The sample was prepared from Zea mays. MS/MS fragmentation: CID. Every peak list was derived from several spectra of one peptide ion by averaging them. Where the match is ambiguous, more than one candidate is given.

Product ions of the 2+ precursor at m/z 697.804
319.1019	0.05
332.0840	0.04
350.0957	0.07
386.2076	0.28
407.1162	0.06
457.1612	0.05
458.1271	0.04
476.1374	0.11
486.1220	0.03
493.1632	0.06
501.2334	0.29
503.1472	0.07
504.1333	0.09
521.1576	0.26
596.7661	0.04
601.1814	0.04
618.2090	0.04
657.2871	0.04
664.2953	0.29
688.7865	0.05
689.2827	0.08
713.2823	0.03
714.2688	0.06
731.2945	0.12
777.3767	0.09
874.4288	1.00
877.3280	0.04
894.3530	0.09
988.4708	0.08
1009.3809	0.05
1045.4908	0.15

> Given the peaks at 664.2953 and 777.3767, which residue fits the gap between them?
Here the gap is 113.0814, a match for leucine or isoleucine (L/I) with its residue mass of 113.0841.

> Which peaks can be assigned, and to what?
386.21 = y3, 501.23 = y4, 664.30 = y5, 777.38 = y6, 874.43 = y7, 988.47 = y8, 1045.49 = y9, 596.77 = y10 2+, 350.10 = b3, 407.12 = b4, 521.16 = b5, 618.21 = b6, 731.29 = b7, 894.35 = b8, 1009.38 = b9, 332.08 = b3-H2O, 457.16 = b5-CH4SO, 503.15 = b5-H2O, 504.13 = b5-NH3, 601.18 = b6-NH3, 713.28 = b7-H2O, 714.27 = b7-NH3, 877.33 = b8-NH3, 493.16 = a5, 688.79 = p-H2O 2+, 689.28 = p-NH3 2+, 319.10 = int. M(+15.99)GN

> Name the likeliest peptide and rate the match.
DSM(+15.99)GNPLYDPNR (almost certain)

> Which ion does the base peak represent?
The signal at m/z 874.4288 is annotated y7: the last 7 residues (PLYDPNR), charge 1+.

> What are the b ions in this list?
b3, b4, b5, b6, b7, b8 and b9.

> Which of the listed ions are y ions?
y3, y4, y5, y6, y7, y8, y9 and y10.

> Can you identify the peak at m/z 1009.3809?
The ion observed at m/z 1009.3809 is b9. It represents the first 9 residues (DSMGNPLYD), charge 1+.